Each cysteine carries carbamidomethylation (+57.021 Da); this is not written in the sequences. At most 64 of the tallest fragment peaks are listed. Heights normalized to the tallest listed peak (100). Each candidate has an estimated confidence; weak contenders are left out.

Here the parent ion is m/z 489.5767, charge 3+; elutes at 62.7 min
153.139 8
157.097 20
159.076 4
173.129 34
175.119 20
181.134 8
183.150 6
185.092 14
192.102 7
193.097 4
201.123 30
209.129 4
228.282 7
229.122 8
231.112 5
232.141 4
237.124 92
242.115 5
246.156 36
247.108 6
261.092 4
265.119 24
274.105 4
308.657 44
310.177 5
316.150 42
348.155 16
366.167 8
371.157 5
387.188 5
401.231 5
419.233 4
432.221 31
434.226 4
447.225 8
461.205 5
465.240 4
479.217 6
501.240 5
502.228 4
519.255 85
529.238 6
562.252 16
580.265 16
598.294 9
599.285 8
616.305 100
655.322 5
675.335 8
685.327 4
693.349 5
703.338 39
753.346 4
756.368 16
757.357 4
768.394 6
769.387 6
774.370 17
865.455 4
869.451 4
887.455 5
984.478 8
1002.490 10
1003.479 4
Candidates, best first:
#1 TYTVDIASPSGEAR: confident, 99%
PTMs: none | Elemental formula: C62H99N17O24 | Calculated monoisotopic mass: 1465.7049 Da | Precursor mass error: +2.3 ppm | Explained intensity: 87% | Neutral mass: 1465.708 Da | Order not shown by the fragments: T1-Y2, G11-E12
Explained peaks:
616.305 → y6
237.124 → a2
519.255 → y5
308.657 → y6^2+
316.150 → internal TVD
703.338 → y7
246.156 → y2
173.129 → internal TV-28
432.221 → y4
201.123 → internal TV
265.119 → b2
157.097 → internal SP-28
175.119 → y1
774.370 → y8
580.265 → b5
348.155 → b3-18
562.252 → b5-18
756.368 → y8-18
185.092 → internal SP
1002.490 → y10
598.294 → y6-18
599.285 → y6-17
447.225 → b4-18
675.335 → b6-18
366.167 → b3
984.478 → y10-18
479.217 → internal YTVD
247.108 → b2-18
887.455 → y9
501.240 → y5-18
371.157 → internal PSGE
693.349 → b6
242.115 → internal PSG
387.188 → internal DIAS
869.451 → y9-18
274.105 → internal SGE
757.357 → y8-17
685.327 → y7-18
159.076 → internal AS
465.240 → b4
502.228 → y5-17

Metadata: Sample organism: Bombyx mori. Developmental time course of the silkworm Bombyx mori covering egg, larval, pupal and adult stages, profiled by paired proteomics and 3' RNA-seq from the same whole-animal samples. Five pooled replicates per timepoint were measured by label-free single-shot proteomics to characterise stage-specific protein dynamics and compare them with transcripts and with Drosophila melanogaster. Sample conditions: material: whole animal; time: egg, freshly laid (white); stage: egg. Proteins were digested with trypsin. Peptides were fragmented with HCD and the spectra were recorded on Orbitrap Exploris 480.